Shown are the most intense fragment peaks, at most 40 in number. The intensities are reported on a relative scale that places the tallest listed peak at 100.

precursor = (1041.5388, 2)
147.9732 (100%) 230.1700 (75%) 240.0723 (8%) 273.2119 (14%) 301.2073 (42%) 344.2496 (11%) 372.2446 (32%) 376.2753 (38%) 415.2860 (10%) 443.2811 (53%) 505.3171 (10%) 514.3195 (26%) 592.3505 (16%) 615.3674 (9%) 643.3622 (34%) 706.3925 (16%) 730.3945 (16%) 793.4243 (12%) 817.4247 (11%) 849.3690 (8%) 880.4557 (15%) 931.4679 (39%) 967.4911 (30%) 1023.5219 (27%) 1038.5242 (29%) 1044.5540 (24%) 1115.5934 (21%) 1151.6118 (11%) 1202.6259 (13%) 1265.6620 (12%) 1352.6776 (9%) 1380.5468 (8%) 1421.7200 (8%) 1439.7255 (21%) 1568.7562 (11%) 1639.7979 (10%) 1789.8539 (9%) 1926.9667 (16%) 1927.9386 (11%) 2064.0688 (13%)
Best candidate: [TMT6plex]-AAAAESSNLASSSNSEK[TMT6plex] (prob. 0.99)
Mods: a TMT 6/10/11-plex tag on the N-terminus and a TMT 6/10/11-plex tag on K17
Formula: C79[13C]8H146N22[15N]2O34
Calculated mass: 2081.0642 Da
Error: -0.6 ppm
Bond coverage: 16 of 16
Species: Canis lupus
Precursor neutral mass: 2081.063 Da
Order not fixed by the main ion series: none
Labelled peaks:
376.2753: y1
505.3171: y2
592.3505: y3
706.3925: y4
793.4243: y5
880.4557: y6
967.4911: y7
1038.5242: y8
1151.6118: y9
1265.6620: y10
1352.6776: y11
1439.7255: y12
1568.7562: y13
1639.7979: y14
301.2073: b1
372.2446: b2
443.2811: b3
514.3195: b4
643.3622: b5
730.3945: b6
817.4247: b7
931.4679: b8
1044.5540: b9
1115.5934: b10
1202.6259: b11
1421.7200: y12-H2O
273.2119: a1
344.2496: a2
415.2860: a3
615.3674: a5
230.1700: whole tag

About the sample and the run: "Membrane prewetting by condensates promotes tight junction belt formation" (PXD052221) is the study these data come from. The sample was prepared from Canis lupus familiaris. Recorded for this sample: strain: MDCK-II. Digestion: trypsin. Mass spectrometer: Orbitrap Fusion Lumos.